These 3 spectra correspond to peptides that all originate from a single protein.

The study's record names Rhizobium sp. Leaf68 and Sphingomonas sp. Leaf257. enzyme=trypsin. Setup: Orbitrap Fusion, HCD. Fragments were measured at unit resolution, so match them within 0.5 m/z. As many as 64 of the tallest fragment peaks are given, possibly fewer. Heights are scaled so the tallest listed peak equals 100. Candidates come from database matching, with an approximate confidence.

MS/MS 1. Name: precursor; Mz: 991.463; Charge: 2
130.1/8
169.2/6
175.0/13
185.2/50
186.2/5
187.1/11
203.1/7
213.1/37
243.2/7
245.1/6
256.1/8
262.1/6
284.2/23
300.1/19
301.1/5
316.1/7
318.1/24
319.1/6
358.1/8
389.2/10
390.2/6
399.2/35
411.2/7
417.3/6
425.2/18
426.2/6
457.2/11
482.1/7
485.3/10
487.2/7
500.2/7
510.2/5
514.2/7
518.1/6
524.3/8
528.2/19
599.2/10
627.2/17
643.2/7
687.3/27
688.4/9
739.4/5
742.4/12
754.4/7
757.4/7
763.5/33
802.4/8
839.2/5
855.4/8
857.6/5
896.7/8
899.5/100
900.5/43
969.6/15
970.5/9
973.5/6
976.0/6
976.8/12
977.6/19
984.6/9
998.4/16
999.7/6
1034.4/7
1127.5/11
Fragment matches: y1 175.0, a2 185.2, b2 213.1, y2-NH3 245.1, y2 262.1, y3 425.2, y3 isotope 426.2, b4 457.2, y4 524.3, y5 687.3, y5 isotope 688.4, y12++ 763.5, y6 802.4, b7 855.4, y7 899.5, y7 isotope 900.5, y8 998.4, y9 1127.5
Putative peptide: VLEDPWDEVPDYVYSR - 99%

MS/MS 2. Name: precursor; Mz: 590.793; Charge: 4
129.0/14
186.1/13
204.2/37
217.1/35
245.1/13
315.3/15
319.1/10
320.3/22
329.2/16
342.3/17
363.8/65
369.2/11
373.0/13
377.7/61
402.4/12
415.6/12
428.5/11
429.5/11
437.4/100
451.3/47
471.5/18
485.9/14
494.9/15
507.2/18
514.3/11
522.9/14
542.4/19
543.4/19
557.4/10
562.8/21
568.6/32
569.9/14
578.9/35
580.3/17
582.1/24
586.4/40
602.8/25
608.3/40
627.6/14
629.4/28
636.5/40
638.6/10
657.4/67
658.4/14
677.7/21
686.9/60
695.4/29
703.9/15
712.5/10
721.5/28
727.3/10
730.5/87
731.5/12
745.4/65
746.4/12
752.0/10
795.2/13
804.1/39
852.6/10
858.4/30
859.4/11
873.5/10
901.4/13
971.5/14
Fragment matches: y2-H2O 186.1, y2 204.2, b6++ 329.2, b7++ 377.7, b8++ 451.3, b9++ 494.9, y5 507.2, y16+++ 568.6, y11++ 578.9, b11++ 602.8, y6 608.3, y12++ 636.5, b12++ 638.6, b6 657.4, b6 isotope 658.4, y13++ 686.9, b13++ 695.4, y7-H2O 727.3, y14++ 730.5, y7 745.4, y7 isotope 746.4, b14++ 752.0, y15++ 804.1, y16++ 852.6, y8 858.4, y8 isotope 859.4, a8 873.5, b8 901.4, y9 971.5
Putative peptide: DKRGEAPFSTDANLLHTSSEGK - 99%

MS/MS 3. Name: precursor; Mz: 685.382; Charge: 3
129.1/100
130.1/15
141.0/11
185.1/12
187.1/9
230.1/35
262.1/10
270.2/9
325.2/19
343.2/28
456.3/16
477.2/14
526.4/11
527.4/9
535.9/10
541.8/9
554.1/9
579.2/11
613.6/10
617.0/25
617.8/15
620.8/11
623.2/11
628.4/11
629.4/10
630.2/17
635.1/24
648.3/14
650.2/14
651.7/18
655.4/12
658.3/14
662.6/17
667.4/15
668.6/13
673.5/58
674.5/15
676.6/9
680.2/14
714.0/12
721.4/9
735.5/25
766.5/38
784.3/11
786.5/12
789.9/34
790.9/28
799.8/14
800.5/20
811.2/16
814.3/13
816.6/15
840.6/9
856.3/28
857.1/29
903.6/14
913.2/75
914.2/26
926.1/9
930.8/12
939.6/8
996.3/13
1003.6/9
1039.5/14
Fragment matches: y1-H2O 129.1, b2 230.1, y2 262.1, b3-H2O 325.2, b3 343.2, b4 456.3, y4 477.2, y9++ 526.4, b11++ 635.1, y6-H2O 655.4, y6 673.5, y6 isotope 674.5, y13++ 735.5, b14++ 789.9, y14++ 799.8, y15++ 856.3, y16++ 913.2, b9 1003.6
Putative peptide: TKLIEFAEAHQIPVSKDK - 99%

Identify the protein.
Argininosuccinate synthase (argG, A0A7Y7UQN2, Sphingomonas sanguinis).

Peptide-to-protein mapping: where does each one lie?
TKLIEFAEAHQIPVSKDK (158-175), DKRGEAPFSTDANLLHTSSEGK (174-195), VLEDPWDEVPDYVYSR (196-211).

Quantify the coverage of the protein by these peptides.
54 of its 406 residues (13%).